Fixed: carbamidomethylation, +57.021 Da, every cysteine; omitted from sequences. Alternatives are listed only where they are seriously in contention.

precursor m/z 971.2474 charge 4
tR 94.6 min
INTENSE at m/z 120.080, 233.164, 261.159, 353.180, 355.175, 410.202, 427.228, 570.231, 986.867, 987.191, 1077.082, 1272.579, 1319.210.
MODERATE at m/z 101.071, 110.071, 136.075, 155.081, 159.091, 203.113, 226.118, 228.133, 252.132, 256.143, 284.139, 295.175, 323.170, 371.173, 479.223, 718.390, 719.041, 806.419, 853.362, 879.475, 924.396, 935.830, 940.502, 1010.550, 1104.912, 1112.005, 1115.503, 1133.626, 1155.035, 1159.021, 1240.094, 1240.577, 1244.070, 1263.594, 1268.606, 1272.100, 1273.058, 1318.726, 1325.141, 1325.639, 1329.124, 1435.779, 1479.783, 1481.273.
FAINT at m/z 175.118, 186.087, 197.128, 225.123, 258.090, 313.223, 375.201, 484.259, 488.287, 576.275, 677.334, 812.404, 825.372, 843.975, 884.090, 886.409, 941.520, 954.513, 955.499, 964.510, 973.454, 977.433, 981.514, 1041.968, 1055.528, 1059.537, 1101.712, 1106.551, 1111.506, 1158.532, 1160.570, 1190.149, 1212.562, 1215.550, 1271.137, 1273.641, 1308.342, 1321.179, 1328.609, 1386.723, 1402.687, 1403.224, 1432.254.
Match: [Gln->pyro-Glu]-QLQGCPWAPGPAPCLLPQLELHPGLLDKNCHLLR
Estimated probability: 90%
Mods: cyclisation to pyroglutamate on the N-terminus; Precursor error: -2.2 ppm; Taxon: Homo sapiens; Precursor neutral mass: 3880.960 Da; Order not fixed by the main ion series: Q1-L2, P6-W7, G10-A12, P13-C14, P17-H22, P23-L26, N29-L33
Ion assignments: 101.071: imm Q, 110.071: imm H, 159.091: imm W, 175.118: y1, 197.128: a2, 225.123: b2, 226.118: APG internal, 252.132: PGP internal, 261.159: y4-NH3^2, 323.170: APGP internal, 353.180: b3, 355.175: PWA internal, 371.173: PCL internal, 410.202: b4, 484.259: PCLL internal, 570.231: b5, 718.390: y12^2, 812.404: y6, 825.372: a7, 853.362: b7, 879.475: y22^3, 924.396: b8, 940.502: y7, 954.513: y25^3, 986.867: y26^3, 1010.550: y27^3, 1055.528: y8, 1077.082: y18^2, 1104.912: y29^3, 1133.626: y19^2, 1190.149: y20^2, 1318.726: y22^2, 1435.779: y12, 1479.783: y26^2

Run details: Species sampled: Homo sapiens. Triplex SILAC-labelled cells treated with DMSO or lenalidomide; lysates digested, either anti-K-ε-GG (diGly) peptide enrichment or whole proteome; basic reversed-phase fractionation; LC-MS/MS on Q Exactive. Sample conditions: extract: whole proteome; method: triplex SILAC (light/medium/heavy), basic reversed-phase fractionation, Q Exactive; silac mix: light lenalidomide 1 uM, medium lenalidomide 10 uM, heavy DMSO; fraction: 06. Digestion protease: trypsin. Fragmentation was carried out by HCD.